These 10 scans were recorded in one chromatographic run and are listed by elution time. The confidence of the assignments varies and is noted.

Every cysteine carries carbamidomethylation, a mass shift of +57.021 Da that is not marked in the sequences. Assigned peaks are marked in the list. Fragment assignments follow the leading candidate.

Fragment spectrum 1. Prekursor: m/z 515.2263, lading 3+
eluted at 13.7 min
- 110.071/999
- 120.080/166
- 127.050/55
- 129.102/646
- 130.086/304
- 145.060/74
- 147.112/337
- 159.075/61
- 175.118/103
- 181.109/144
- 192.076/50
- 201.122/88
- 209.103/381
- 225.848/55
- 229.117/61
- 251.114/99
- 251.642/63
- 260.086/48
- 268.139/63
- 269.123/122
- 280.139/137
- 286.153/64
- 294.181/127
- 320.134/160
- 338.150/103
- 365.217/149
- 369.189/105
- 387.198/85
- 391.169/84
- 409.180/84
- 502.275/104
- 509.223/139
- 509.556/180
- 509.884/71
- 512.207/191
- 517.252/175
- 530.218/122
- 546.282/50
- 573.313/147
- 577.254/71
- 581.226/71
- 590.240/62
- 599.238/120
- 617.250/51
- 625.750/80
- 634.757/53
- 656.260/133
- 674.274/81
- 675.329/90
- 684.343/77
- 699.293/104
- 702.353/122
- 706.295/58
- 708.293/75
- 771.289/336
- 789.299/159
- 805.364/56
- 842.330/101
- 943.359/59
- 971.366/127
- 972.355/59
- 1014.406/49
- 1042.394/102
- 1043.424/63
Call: no peptide assigned

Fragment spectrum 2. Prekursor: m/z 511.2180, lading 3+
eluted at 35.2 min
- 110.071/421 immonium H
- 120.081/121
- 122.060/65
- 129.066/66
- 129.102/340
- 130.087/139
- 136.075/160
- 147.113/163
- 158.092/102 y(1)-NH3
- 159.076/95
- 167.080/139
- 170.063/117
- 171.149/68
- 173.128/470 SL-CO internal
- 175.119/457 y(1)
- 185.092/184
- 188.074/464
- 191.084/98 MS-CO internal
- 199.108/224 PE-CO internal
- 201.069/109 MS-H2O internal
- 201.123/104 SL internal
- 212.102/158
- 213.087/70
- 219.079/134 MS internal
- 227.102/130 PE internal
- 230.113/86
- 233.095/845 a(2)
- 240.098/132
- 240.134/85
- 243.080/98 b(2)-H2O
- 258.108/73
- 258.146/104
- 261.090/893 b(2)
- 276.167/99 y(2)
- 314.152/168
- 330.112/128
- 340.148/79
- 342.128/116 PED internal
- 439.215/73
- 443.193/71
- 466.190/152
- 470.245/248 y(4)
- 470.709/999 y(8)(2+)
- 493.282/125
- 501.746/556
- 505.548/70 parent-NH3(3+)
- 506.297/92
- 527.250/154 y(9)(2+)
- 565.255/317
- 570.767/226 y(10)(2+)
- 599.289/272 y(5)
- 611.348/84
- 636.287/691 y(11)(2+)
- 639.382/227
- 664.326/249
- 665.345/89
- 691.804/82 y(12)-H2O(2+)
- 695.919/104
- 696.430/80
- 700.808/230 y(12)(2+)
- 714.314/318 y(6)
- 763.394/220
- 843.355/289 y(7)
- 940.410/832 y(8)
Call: MEMSLPEDEGHTR (prob. 0.90)

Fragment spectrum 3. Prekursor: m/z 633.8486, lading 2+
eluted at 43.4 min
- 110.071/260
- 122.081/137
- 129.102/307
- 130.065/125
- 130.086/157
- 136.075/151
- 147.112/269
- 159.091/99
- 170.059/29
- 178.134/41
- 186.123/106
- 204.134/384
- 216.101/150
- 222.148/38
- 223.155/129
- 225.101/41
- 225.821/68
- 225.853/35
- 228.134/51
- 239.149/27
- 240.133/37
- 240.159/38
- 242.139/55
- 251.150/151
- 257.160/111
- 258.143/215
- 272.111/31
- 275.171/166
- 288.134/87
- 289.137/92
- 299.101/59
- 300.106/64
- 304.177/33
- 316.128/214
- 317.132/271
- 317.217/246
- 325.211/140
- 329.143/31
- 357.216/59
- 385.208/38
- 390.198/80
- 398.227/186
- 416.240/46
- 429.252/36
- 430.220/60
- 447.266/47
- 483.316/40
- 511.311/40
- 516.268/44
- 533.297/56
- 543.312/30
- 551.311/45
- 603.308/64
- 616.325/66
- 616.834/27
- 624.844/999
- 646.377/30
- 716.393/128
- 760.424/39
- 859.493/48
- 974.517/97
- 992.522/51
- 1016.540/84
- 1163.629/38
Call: no reliable match

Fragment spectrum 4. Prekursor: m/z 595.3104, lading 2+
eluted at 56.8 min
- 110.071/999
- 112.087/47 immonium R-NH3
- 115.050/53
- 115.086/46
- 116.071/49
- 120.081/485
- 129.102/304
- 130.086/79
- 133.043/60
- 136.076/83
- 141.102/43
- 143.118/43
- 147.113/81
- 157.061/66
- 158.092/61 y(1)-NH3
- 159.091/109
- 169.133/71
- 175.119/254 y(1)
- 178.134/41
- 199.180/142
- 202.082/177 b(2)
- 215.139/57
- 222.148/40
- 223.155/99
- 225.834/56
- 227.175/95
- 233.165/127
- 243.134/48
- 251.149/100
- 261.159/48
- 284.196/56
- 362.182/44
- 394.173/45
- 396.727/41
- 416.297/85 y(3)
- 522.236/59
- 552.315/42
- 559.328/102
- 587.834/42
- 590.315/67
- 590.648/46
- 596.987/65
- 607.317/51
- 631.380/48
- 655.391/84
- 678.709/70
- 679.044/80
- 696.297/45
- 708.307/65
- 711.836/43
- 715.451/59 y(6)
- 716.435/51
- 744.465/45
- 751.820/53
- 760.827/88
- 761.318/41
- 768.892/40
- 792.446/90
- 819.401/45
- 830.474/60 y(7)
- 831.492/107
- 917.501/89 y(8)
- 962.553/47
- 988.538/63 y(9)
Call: SNASDALDKIR (prob. 0.90)

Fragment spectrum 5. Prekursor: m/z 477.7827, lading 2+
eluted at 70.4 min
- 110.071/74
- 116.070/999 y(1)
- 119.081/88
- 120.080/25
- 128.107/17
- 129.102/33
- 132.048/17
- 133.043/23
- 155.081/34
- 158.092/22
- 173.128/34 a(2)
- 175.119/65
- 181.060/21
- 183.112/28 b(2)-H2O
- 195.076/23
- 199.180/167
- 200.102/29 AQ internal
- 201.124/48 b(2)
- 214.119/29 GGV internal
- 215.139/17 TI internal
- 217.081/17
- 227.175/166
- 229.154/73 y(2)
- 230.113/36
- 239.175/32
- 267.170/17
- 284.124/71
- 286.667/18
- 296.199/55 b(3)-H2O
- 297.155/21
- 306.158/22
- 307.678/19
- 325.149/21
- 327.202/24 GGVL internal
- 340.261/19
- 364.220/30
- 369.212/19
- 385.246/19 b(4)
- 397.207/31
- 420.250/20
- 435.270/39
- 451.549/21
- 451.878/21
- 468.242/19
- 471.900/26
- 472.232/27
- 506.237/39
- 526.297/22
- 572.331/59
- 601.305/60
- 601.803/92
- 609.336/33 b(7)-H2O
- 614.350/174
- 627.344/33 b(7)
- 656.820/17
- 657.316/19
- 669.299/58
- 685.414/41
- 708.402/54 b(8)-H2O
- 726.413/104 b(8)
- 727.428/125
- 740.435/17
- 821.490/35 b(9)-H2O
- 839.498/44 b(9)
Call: VTIAQGGVLP (prob. 0.99)

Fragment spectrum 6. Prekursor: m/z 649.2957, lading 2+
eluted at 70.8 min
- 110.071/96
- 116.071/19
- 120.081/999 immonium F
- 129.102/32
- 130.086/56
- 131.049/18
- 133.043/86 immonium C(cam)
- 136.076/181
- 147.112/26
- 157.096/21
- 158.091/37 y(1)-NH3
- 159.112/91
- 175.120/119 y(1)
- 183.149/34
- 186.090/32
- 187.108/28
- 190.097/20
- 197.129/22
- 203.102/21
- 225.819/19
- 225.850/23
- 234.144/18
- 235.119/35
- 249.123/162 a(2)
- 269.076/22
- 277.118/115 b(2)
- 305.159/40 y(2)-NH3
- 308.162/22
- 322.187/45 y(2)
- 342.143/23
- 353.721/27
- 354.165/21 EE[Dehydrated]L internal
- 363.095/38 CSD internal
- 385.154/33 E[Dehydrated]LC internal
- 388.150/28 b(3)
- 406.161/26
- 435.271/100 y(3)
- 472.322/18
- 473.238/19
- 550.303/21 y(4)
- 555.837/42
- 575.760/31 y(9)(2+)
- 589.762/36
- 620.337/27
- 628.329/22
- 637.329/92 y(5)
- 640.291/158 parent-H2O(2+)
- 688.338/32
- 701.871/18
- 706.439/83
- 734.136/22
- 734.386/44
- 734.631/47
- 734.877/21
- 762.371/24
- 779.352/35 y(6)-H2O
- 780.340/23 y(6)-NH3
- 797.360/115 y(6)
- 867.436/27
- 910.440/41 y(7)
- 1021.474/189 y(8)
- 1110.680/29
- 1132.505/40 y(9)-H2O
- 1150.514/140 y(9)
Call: FEE[Dehydrated]LCSDLFR (prob. 0.90)

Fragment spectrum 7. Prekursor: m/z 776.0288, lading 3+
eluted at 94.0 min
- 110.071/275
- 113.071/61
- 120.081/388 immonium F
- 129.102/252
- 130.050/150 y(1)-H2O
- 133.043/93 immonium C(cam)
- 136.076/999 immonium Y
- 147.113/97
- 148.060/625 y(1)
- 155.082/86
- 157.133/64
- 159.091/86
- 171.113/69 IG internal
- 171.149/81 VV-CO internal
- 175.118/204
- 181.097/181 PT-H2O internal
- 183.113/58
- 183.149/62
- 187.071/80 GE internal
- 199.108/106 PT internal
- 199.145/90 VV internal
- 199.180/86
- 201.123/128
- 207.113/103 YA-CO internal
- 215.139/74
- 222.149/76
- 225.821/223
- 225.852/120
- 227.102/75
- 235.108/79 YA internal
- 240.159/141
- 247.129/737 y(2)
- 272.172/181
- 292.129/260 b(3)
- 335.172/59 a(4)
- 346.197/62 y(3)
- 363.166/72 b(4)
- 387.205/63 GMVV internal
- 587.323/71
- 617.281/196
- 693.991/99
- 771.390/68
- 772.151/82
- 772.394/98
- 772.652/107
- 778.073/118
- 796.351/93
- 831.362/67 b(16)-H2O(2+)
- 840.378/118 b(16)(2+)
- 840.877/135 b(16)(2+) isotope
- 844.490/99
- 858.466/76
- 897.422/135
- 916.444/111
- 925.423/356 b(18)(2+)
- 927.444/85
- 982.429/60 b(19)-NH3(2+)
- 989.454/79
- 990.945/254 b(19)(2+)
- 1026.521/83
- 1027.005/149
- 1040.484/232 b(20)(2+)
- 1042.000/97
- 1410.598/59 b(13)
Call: AGYAGEDCPKVDFPTAIGMVVE (prob. 0.90)

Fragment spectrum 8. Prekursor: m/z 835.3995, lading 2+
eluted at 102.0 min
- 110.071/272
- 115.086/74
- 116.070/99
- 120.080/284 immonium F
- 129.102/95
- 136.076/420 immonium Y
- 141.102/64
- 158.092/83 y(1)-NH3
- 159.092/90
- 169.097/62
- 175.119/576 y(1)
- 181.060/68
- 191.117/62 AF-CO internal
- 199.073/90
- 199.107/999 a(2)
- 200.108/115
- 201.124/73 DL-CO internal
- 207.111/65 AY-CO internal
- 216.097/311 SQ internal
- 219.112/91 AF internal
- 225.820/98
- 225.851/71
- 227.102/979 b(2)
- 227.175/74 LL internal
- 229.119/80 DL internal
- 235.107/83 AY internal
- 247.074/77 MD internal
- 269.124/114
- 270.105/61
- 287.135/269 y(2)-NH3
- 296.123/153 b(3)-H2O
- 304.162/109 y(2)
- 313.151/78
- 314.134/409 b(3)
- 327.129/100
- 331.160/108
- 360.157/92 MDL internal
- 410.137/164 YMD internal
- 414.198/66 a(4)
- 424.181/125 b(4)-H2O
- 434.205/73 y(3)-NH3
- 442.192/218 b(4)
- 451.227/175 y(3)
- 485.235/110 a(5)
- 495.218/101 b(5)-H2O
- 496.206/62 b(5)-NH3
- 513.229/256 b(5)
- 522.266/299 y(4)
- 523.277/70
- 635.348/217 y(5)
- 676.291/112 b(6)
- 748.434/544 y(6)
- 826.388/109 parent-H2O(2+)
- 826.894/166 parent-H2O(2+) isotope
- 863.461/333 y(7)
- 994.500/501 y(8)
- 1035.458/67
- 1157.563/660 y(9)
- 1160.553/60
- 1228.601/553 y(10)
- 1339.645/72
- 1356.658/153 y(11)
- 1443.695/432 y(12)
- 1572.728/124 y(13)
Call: PESQAYMDLLAFER (prob. 0.99)

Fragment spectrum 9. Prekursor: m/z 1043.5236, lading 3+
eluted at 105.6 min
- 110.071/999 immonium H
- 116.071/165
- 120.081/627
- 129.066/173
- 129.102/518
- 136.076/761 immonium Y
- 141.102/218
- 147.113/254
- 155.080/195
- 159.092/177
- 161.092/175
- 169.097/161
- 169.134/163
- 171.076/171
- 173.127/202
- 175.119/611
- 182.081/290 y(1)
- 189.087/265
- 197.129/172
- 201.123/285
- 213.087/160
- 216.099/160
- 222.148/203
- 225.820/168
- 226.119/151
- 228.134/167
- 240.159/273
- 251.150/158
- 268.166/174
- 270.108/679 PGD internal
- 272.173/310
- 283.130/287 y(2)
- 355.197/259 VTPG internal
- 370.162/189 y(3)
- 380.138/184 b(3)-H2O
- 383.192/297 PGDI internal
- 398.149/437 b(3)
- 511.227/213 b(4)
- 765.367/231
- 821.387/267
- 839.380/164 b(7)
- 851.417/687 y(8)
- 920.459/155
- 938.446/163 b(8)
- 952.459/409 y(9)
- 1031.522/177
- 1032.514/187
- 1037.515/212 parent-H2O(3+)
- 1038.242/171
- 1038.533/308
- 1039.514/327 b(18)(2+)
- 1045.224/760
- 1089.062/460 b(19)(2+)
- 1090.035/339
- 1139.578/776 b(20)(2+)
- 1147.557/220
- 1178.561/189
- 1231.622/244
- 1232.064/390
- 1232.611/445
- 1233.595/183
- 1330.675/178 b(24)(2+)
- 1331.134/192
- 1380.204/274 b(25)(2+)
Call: EMHLAEQVTNNLKELAQQVTPGDIVSTY (prob. 0.90)

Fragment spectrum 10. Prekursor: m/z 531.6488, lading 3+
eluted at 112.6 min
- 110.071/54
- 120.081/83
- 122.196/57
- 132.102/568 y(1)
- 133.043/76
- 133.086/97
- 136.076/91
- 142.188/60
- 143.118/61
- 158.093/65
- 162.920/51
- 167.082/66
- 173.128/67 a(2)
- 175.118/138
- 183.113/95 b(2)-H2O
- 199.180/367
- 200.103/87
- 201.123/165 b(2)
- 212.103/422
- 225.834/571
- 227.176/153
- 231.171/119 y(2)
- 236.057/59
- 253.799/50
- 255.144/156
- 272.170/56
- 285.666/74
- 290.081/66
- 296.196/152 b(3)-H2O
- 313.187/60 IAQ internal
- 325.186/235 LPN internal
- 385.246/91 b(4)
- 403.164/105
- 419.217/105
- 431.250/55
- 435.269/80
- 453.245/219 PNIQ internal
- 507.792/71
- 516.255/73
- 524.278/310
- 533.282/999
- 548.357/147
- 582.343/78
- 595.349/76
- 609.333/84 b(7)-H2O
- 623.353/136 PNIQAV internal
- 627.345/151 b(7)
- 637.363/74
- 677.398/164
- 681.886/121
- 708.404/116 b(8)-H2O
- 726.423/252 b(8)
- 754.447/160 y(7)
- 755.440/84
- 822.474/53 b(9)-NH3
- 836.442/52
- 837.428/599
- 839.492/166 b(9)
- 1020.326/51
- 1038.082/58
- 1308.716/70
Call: VTIAQGGVLPNIQAVL (prob. 0.90)

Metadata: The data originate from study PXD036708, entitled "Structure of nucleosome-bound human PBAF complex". The sample derives from Homo sapiens. Sample details: strain: Expi293F; material: purified recombinant PBAF complex bound to acetylated nucleosome; treatment: DSS cross-linking with ADP-BeF3. The enzyme used for digestion was trypsin. Spectra were acquired by HCD fragmentation; the instrument was Q Exactive.